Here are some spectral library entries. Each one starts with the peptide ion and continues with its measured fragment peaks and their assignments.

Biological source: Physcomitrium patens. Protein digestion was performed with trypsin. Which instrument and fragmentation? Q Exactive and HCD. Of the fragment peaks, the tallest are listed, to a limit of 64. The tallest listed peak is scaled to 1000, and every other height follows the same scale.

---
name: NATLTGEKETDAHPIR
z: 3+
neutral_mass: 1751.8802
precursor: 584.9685
mz_values: [110.072, 116.378, 129.102, 131.097, 136.075, 137.072, 141.066, 149.107, 155.081, 158.092, 175.119, 186.087, 187.143, 200.012, 200.103, 215.138, 217.133, 261.662, 269.123, 287.135, 289.167, 297.175, 369.206, 385.257, 461.244, 522.318, 531.958, 620.735, 626.814, 668.332, 677.340, 733.878, 784.407, 805.450, 809.412, 824.918, 899.443, 908.449, 1081.128, 1446.227, 1571.146]
intensity_values: [285, 150, 493, 166, 213, 244, 318, 199, 218, 1000, 216, 518, 184, 168, 414, 258, 166, 217, 371, 187, 261, 569, 411, 979, 149, 173, 170, 177, 472, 194, 572, 441, 499, 174, 240, 212, 534, 189, 185, 167, 186]
ann: ["Imm-H", null, null, null, null, null, null, null, null, "a2+", "y1+", "b2+", "int. TL-CO", null, null, "int. TL", null, "y4++", "b3-H2O+", "b3+", null, "y5++", null, "y3+", null, "y4+", null, null, "y11++", "y12-H2O++", "y12++", "y13++", "y14++", null, "y7+", null, null, null, null, null, null]
Match confidence: high, 99%